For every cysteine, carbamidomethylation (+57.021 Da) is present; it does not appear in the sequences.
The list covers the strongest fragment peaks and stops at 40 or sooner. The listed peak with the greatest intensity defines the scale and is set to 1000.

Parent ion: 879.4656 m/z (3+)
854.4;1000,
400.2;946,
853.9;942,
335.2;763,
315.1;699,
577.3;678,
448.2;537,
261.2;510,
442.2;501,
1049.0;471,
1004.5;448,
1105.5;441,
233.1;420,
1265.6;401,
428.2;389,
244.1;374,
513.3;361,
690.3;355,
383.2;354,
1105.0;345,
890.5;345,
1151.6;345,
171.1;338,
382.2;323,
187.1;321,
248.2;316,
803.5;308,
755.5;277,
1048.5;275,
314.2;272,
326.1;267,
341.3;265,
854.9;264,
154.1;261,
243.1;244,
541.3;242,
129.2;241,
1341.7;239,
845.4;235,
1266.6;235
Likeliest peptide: AGEGILFLEPTDKNFNSLIEISTK, near certain, 99%
Modifications: none
Chemical formula: C119H190N28O39
Bond coverage: 14 of 23
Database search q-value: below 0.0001
Taxon: Trichodesmium erythraeum
Order not fixed by the main ion series: A1-G4, F7-E9, P10-K13, T23-K24
Matched peaks:
129.2 b2 or y1-H2O
248.2 y2
315.1 b4
335.2 y3
428.2 b5
448.2 y4
541.3 b6
577.3 y5
690.3 y6
803.5 y7
845.4 y15-NH3++ or y15-H2O++
854.4 y15++
890.5 y8
1004.5 y9
1049.0 y18++
1105.5 y19++
1151.6 y10
1265.6 y11
1266.6 y11 iso1

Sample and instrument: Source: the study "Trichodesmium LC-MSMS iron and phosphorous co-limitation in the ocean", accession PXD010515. The sample was prepared from Trichodesmium erythraeum IMS101. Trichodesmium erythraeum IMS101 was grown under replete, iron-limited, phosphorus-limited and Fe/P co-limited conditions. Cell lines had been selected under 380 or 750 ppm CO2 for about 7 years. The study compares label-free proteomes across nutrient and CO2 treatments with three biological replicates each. Enzymatic digestion was performed using trypsin. Which instrument? Orbitrap Fusion. Fragment tolerance: 0.5 m/z.